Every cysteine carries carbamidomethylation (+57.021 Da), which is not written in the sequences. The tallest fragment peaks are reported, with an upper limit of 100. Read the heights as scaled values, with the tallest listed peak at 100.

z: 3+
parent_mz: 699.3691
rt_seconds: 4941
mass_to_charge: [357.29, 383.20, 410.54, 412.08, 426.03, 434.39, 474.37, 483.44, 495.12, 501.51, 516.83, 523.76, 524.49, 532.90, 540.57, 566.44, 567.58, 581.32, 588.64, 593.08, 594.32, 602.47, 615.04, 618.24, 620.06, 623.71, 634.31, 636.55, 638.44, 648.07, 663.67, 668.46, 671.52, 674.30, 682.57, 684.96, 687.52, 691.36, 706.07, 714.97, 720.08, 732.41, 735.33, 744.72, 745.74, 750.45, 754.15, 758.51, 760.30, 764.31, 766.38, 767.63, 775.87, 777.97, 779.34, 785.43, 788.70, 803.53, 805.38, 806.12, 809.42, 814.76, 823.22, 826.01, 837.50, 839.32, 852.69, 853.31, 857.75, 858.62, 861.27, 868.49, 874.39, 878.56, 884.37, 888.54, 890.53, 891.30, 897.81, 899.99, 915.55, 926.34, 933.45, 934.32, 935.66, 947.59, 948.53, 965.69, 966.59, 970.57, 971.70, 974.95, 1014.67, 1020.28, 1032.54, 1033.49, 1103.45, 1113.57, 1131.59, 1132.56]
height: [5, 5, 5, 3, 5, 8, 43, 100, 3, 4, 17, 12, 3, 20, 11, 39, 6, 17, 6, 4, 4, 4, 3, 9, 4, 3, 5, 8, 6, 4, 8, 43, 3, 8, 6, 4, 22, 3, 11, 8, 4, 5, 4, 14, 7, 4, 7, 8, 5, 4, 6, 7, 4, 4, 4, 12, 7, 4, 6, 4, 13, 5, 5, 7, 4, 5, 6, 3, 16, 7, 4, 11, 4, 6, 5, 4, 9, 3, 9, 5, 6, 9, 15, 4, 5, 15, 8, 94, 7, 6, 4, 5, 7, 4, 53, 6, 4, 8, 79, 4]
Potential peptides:
* LLAGGSGYDVVVPTVSFMQR - almost certain, 99%
Matched intensity: 54%
Bonds covered: 9 of 19
Ions assigned: 434.39 (y3); 581.32 (y4); 668.46 (y5); 868.49 (y7); 965.69 (y8); 483.44 (y8^2); 532.90 (y9^2); 899.99 (y17^2); 933.45 (b10); 1032.54 (b11); 516.83 (b11^2); 1131.59 (b12); 566.44 (b12^2); 714.97 (b15^2); 758.51 (b16^2); 897.81 (b18^2); 947.59 (y8-H2O); 1113.57 (b12-H2O); 706.07 (b15-H2O^2); 934.32 (b10 M+1); 966.59 (y8 M+1); 1033.49 (b11 M+1); 1132.56 (b12 M+1)

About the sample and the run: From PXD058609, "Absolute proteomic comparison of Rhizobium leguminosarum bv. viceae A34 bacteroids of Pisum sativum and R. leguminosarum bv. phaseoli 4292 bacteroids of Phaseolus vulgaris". Recorded for this sample: material: root nodule bacteroids. Cleaved with trypsin. Mass spectrometer LTQ Orbitrap, fragmentation CID. Fragment tolerance: 0.5 m/z.